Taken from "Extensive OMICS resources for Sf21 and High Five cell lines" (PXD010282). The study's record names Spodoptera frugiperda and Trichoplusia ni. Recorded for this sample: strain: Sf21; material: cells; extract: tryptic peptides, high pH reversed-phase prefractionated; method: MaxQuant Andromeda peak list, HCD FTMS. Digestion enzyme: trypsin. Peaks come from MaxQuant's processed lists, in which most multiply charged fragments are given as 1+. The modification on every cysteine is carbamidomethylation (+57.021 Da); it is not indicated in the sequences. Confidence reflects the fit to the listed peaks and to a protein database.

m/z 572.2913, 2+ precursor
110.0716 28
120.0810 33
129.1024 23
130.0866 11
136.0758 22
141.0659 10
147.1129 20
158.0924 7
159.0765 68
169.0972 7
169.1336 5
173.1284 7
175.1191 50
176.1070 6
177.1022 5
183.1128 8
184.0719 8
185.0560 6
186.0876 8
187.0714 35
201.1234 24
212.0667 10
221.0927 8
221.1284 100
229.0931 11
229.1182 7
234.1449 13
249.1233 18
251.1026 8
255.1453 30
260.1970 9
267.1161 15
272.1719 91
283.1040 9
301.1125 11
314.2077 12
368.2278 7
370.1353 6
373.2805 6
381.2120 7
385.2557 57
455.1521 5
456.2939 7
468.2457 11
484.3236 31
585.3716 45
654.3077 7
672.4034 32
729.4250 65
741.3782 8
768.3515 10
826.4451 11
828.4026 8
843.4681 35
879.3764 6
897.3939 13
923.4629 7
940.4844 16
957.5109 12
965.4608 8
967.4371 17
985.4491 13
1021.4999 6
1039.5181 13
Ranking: {"DANNGSTVLPR": 0.99}
Formula: C46H78N16O18
Monoisotopic mass: 1142.5680 Da
Cleavages seen: 9 of 10
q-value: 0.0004
Order not shown by the fragments: D1-A2
Fragment annotation:
158.0924,y1-NH3
159.0765,a2
173.1284,internal-TV-CO
175.1191,y1
183.1128,internal-TV-H2O
186.0876,internal-AN
187.0714,b2
201.1234,internal-TV
229.0931,internal-NN
255.1453,y2-NH3
272.1719,y2
283.1040,b3-H2O
301.1125,b3
314.2077,internal-TVL
368.2278,y3-NH3
385.2557,y3
455.1521,b5-NH3
484.3236,y4
585.3716,y5
672.4034,y6
729.4250,y7
826.4451,y8-NH3
843.4681,y8
940.4844,y9-NH3
957.5109,y9